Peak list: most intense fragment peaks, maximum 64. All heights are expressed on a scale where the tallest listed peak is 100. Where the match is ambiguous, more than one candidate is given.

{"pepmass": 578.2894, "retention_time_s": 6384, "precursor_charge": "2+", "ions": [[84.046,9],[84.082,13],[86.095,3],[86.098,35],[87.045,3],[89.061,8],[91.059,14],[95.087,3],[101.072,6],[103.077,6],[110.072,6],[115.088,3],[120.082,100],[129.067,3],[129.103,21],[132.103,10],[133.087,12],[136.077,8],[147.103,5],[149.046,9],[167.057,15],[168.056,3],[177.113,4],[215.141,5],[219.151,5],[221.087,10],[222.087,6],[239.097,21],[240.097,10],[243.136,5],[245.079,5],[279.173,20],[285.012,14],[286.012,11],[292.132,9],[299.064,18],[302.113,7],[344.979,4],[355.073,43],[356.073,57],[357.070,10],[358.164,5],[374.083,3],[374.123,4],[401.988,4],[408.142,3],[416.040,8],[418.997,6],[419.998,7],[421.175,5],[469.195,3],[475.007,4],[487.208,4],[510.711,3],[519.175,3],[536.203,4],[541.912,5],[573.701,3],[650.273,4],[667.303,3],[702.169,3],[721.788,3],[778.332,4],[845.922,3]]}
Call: IEDEYQVFL
Est. probability: 99%
Lower-ranked matches: -
Elemental formula: C54H78N10O18; Calculated mass: 1154.5496 Da; Mass error: +12.7 ppm; Intensity explained: 36%; Backbone bonds with an ion: 7 of 8; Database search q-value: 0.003; Protein match: Actin-binding protein IPP (IPP, Q9Y573); Position in protein: 194-202; Protein's organism: Homo sapiens
Assignments:
120.082	F immonium
86.098	a1
279.173	y2
132.103	y1
84.046	E-H2O immonium
136.077	Y immonium
101.072	Q immonium
243.136	b2
358.164	b3
421.175	int(EYQ)
215.141	a2
487.208	b4
778.332	b6
536.203	int(DEYQ)
374.123	int(EDE)
650.273	b5
86.095	L/I immonium
408.142	int(DEY)
469.195	b4-H2O

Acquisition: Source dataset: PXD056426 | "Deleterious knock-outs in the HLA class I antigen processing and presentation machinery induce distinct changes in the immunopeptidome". Origin (species): Homo sapiens. The sample: strain: HAP1; material: cultured cells; extract: HLA class I immunopeptides (W6/32 immunoprecipitation). Data were acquired on peptides that had not been treated with a protease. Mass spectrometer: Q Exactive HF. Fragmentation method: HCD.